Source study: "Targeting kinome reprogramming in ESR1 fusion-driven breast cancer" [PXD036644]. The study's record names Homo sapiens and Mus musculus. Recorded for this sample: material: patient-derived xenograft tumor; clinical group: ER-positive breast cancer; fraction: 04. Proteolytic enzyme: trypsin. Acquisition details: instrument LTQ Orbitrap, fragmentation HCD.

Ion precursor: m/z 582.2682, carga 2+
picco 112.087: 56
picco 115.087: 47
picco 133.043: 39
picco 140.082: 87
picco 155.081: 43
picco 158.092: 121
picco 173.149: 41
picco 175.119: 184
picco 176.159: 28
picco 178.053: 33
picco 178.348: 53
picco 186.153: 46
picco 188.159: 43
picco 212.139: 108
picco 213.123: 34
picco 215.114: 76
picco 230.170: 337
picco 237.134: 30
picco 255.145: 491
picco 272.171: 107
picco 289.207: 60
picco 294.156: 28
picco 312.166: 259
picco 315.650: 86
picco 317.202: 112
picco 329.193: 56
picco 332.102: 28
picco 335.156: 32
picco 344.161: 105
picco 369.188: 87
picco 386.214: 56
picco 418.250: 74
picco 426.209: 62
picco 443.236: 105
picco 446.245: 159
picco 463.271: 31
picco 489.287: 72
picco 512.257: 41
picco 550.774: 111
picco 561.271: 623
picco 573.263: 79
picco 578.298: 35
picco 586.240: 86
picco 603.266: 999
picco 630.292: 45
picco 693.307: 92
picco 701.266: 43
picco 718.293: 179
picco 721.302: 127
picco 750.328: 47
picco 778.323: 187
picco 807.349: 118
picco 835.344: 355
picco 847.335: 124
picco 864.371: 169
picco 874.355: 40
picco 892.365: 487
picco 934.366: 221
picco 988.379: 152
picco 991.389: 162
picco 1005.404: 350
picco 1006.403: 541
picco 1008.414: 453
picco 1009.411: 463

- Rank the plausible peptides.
  [TMT6plex]-SEDC[Carbamidomethyl]GGGPR (confidence 99%)

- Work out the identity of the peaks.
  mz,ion
112.087,Imm-R-NH3
133.043,Imm-C(cam)
155.081,internal-GP
158.092,y1-NH3
175.119,y1
230.170,cleaved tag
255.145,y2-NH3
272.171,y2
289.207,a1
312.166,y3-NH3
317.202,b1
329.193,y3
332.102,internal-C[Carbamidomethyl]GGG
369.188,y4-NH3
386.214,y4
418.250,a2
426.209,y5-NH3
443.236,y5
446.245,b2
561.271,b3
573.263,parent-H2O 2+
586.240,y6-NH3
603.266,y6
693.307,a4
701.266,y7-NH3
718.293,y7
721.302,b4
750.328,a5
778.323,b5
807.349,a6
835.344,b6
847.335,y8
864.371,a7
874.355,b7-H2O
892.365,b7

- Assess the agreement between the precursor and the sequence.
  The computed m/z is 582.2693; the error is therefore -1.8 ppm.